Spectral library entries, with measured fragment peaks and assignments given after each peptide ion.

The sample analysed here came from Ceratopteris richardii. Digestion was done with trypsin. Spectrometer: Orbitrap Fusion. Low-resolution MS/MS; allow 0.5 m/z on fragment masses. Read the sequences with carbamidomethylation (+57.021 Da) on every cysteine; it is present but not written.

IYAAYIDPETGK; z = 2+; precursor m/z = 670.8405
{348.29, 16} b3
{419.28, 30} b4
{531.16, 23} y5
{541.08, 14}
{554.30, 20} a5
{563.31, 17}
{572.03, 42}
{577.30, 12}
{580.35, 100}
{581.36, 16}
{582.38, 24} b5
{588.74, 22}
{595.51, 14}
{597.55, 16}
{600.29, 15}
{614.64, 15}
{622.61, 21}
{633.81, 22}
{646.25, 43} y6
{648.56, 12}
{649.53, 27}
{650.75, 18}
{653.41, 63}
{654.56, 17}
{655.59, 16}
{656.50, 17}
{661.18, 26}
{662.01, 43} precursor-H2O++
{663.01, 40}
{695.30, 14}
{696.19, 12}
{707.78, 19}
{713.35, 14}
{739.42, 12}
{753.83, 24}
{759.45, 40} y7
{760.29, 29}
{761.36, 12}
{784.50, 15}
{786.64, 19}
{835.37, 13}
{836.05, 14}
{843.33, 51}
{884.64, 18}
{892.64, 46}
{893.52, 40}
{906.19, 12}
{913.35, 17}
{922.46, 53} y8
{923.47, 22} y8 isotope
{924.56, 12}
{927.59, 13}
{931.23, 17}
{993.51, 24} y9
{994.44, 30}
{995.48, 15}
{1032.40, 12}
{1060.37, 46}
{1061.49, 15}
{1064.59, 33} y10
{1065.53, 39}
{1066.48, 20}
{1159.55, 13}
{1160.29, 13}
How sure: 99%